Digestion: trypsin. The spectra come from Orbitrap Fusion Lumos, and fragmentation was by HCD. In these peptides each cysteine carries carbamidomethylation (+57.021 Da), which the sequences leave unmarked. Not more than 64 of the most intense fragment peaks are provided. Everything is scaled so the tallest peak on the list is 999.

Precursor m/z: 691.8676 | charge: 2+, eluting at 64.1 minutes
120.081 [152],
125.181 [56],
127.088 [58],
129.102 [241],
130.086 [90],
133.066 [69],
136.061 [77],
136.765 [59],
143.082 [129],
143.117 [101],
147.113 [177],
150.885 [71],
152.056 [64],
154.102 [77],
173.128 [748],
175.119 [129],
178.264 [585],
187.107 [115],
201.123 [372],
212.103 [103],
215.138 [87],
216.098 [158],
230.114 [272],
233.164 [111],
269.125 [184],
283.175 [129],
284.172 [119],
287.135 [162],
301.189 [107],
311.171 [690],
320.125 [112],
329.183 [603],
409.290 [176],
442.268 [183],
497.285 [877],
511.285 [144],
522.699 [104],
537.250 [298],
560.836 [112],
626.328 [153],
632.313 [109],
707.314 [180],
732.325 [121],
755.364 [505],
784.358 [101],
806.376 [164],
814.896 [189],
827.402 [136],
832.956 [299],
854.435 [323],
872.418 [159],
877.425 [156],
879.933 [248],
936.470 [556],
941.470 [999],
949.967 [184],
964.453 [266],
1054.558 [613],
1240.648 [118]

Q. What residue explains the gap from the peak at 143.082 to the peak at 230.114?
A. The interval measures 87.032 and matches serine (S), residue mass 87.032.

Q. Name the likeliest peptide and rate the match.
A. [Carbamyl]-VSVISVEEPPQR
Estimated confidence: fairly confident

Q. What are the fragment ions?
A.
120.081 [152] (?),
125.181 [56] (?),
127.088 [58] (?),
129.102 [241] (?),
130.086 [90] (?),
133.066 [69] (?),
136.061 [77] (?),
136.765 [59] (?),
143.082 [129] (b1),
143.117 [101] (?),
147.113 [177] (?),
150.885 [71] (?),
152.056 [64] (?),
154.102 [77] (?),
173.128 [748] (int(IS-28)),
175.119 [129] (y1),
178.264 [585] (?),
187.107 [115] (int(SV)),
201.123 [372] (int(IS)),
212.103 [103] (b2-18),
215.138 [87] (?),
216.098 [158] (?),
230.114 [272] (b2),
233.164 [111] (?),
269.125 [184] (?),
283.175 [129] (?),
284.172 [119] (?),
287.135 [162] (?),
301.189 [107] (a3),
311.171 [690] (b3-18),
320.125 [112] (?),
329.183 [603] (b3),
409.290 [176] (?),
442.268 [183] (b4),
497.285 [877] (y4),
511.285 [144] (b5-18),
522.699 [104] (?),
537.250 [298] (?),
560.836 [112] (?),
626.328 [153] (y5),
632.313 [109] (?),
707.314 [180] (?),
732.325 [121] (?),
755.364 [505] (y6),
784.358 [101] (?),
806.376 [164] (?),
814.896 [189] (?),
827.402 [136] (?),
832.956 [299] (?),
854.435 [323] (y7),
872.418 [159] (?),
877.425 [156] (?),
879.933 [248] (?),
936.470 [556] (?),
941.470 [999] (y8),
949.967 [184] (?),
964.453 [266] (?),
1054.558 [613] (y9),
1240.648 [118] (y11)

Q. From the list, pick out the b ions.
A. b1, b2, b3 and b4.

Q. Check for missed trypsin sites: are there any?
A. Zero missed sites.

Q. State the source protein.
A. Electron transfer flavoprotein subunit beta (Etfb, Q9DCW4), residues 222 to 233.

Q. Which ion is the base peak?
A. m/z 941.470 corresponds to y8, i.e. the last 8 residues (SVEEPPQR), charge 1+.